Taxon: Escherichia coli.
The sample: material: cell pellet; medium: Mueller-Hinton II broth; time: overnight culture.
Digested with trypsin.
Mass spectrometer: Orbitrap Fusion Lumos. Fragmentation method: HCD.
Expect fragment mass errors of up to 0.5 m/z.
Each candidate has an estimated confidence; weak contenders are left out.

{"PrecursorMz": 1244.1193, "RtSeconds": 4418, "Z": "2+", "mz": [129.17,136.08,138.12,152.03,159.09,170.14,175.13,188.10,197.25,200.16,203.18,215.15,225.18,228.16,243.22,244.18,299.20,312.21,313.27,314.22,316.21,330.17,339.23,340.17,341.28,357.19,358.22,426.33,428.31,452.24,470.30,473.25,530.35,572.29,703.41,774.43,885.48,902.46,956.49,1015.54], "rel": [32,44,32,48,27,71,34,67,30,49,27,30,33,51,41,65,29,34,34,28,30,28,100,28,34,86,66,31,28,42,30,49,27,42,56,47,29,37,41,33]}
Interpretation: ELNLADSSLSEEALIQAMVDNPK
Estimated confidence: firm
Not ruled out: none in contention
Formula: C105H175N27O40S
Monoisotopic mass: 2486.2210 Da
Precursor mass error: +1.2 ppm
Matched intensity: 45%
Cleavages seen: 10 of 22
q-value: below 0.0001
Source protein: Uncharacterized protein YfgD (yfgD, P76569)
Protein positions: 70-92
Protein's organism: Escherichia coli
Observed mass: 2486.224 Da
Fragment annotation: 244.18 y(2) | 473.25 y(4) | 572.29 y(5) | 703.41 y(6) | 774.43 y(7) | 902.46 y(8) | 1015.54 y(9) | 243.22 b(2) | 357.19 b(3) | 470.30 b(4) | 129.17 y(1)-H2O | 885.48 y(8)-NH3 | 225.18 b(2)-H2O | 339.23 b(3)-H2O | 452.24 b(4)-H2O | 215.15 a(2)